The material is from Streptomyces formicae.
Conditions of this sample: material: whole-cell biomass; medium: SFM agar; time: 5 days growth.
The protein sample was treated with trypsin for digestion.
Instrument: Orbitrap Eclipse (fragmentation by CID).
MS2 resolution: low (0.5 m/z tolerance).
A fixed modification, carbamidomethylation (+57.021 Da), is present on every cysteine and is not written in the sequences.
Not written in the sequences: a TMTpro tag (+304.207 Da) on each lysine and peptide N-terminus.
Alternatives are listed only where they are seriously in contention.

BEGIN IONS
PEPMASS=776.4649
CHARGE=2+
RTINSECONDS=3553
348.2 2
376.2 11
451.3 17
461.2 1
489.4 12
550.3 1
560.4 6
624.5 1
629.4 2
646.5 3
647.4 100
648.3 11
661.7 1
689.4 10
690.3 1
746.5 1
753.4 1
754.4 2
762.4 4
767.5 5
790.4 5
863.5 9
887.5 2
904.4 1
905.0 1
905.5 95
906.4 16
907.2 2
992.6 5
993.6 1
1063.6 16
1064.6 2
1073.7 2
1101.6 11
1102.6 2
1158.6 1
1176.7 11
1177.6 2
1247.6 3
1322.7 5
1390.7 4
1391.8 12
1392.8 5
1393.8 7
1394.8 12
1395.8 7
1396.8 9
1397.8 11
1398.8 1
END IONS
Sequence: AIAETDPVK
Probability: 0.99
Mods: only the fixed ones | Formula: C57[13C]14H120N12[15N]4O21 | Explained intensity: 79% | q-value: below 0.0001 | Source protein: Oligopeptide ABC transporter, periplasmic oligopeptide-binding protein OppA (KY5_5630, A0A291QGG7) | Species: Streptomyces formicae
Fragment annotation: 348.2 a(1) | 376.2 b(1) | 451.3 y(1) | 489.4 b(2) | 560.4 b(3) | 629.4 y(3)-H2O | 647.4 y(3) | 648.3 y(3) M+1 | 689.4 b(4) | 690.3 b(4) M+1 | 767.5 precursor-H2O^2 | 790.4 b(5) | 863.5 y(5) | 887.5 b(6)-H2O | 905.5 b(6) | 906.4 b(6) M+1 | 992.6 y(6) | 993.6 y(6) M+1 | 1063.6 y(7) | 1064.6 y(7) M+1 | 1073.7 a(8) | 1101.6 b(8) | 1102.6 b(8) M+1 | 1158.6 y(8)-H2O | 1176.7 y(8) | 1177.6 y(8) M+1